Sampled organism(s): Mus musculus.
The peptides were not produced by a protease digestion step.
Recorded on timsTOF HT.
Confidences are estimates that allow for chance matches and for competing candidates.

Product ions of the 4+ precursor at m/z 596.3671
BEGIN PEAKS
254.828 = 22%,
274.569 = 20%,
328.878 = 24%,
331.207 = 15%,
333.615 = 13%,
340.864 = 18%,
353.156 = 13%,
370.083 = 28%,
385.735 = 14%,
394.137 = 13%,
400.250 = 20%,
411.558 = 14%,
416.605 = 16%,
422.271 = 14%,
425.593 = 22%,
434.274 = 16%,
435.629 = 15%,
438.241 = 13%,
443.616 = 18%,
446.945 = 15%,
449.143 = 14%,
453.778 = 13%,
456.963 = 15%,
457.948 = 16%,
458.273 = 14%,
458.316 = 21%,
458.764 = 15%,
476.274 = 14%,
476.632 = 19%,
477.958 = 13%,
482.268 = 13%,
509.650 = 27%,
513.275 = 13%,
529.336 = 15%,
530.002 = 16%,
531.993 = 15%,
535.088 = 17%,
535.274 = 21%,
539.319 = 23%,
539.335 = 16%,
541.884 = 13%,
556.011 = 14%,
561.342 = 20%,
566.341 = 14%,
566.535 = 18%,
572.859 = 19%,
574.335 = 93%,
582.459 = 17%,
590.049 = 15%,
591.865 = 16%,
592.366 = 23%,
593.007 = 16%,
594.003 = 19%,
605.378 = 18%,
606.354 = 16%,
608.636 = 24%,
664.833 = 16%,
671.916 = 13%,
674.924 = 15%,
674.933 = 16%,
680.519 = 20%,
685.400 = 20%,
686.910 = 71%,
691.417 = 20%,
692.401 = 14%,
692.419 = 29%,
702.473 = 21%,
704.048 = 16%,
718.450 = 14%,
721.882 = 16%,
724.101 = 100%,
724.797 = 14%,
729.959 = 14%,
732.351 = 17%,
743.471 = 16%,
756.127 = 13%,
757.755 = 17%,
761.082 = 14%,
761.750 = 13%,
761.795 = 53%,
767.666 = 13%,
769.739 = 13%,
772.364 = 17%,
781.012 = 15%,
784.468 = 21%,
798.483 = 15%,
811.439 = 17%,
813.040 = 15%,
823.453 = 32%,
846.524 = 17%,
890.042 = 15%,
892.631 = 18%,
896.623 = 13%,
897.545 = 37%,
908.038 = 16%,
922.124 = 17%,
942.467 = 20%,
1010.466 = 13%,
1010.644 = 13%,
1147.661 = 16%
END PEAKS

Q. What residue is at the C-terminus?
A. R, that is, arginine.

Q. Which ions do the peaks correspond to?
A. 458.32: y4; 605.38: y5; 692.40: y6; 823.45: y7; 476.27: y8^2; 1147.66: y10; 574.34: y10^2; 686.91: y12^2; 458.27: y12^3; 724.10: y20^3; 761.80: y21^3; 784.47: b8; 897.55: b9; 1010.64: b10; 591.87: p-H2O^4

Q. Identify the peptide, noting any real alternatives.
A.
1) VIVTRSGAILPKPVKMSFGLLR, probability 99%